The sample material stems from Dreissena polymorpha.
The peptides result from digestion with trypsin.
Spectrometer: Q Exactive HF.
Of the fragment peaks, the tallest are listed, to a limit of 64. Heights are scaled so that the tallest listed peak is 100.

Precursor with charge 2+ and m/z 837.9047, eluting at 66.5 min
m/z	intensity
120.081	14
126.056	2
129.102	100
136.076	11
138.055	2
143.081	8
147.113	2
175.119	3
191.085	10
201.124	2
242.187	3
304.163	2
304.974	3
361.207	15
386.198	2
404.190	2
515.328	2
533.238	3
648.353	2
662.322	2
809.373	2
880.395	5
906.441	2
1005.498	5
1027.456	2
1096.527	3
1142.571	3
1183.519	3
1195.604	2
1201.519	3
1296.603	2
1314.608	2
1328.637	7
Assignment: SMKGEAEFFSSIKVD
Assignment confidence: very high
Runners-up: none close
Modifications: none
Error: -1.3 ppm
Matched intensity: 31%
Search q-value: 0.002
Protein: Uncharacterized protein (DPMN_158039, A0A9D4IPF3)
Location: 110-124
Taxon: Dreissena polymorpha
Fragment annotation: y3 361.21; F immonium 120.08; a2 191.09; y12 1328.64; b8 880.40; b11-H2O 1183.52; b5 533.24; y10 1142.57; b11 1201.52; b12-H2O 1296.60; y6 648.35; b12 1314.61; b9 1027.46